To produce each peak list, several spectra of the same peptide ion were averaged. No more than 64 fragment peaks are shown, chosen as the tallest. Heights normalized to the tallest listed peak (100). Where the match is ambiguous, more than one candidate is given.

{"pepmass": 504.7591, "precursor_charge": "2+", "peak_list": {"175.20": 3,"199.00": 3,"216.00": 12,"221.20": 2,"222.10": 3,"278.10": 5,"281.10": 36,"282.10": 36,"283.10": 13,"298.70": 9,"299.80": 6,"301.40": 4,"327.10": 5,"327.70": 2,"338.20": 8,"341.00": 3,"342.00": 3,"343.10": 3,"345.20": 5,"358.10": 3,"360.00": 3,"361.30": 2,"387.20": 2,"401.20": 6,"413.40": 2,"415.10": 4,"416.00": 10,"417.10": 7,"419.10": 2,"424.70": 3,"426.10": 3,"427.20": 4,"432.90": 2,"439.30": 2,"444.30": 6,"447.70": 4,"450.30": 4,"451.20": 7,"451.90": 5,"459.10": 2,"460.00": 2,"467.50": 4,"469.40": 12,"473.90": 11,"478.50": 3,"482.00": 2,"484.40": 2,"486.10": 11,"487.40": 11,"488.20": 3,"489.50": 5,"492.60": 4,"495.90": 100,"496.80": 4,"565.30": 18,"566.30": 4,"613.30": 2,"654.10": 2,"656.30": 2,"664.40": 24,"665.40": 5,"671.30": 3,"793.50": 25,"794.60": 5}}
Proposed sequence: NTEVNLYR - very strong, 99%
Mods: none; Molecular formula: C43H69N13O15; Monoisotopic mass: 1007.5036 Da; Explained intensity: 47%; Protein: NuA4 acetyltransferase complex subunit Tra2 (tra2, Q10064); Location: 61-68
Peak annotations:
  175.20 y1
  199.00 b2-NH3
  216.00 b2
  327.10 b3-H2O
  338.20 y2
  345.20 b3
  427.20 b4-NH3
  444.30 b4
  451.20 y3
  495.90 precursor-H2O^2
  565.30 y4
  566.30 y4+i
  664.40 y5
  665.40 y5+i
  671.30 b6
  793.50 y6
  794.60 y6+i

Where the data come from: The sample was obtained from Schizosaccharomyces pombe. The peptide ions were fragmented by CID. Expect fragment mass errors of up to 0.5 m/z.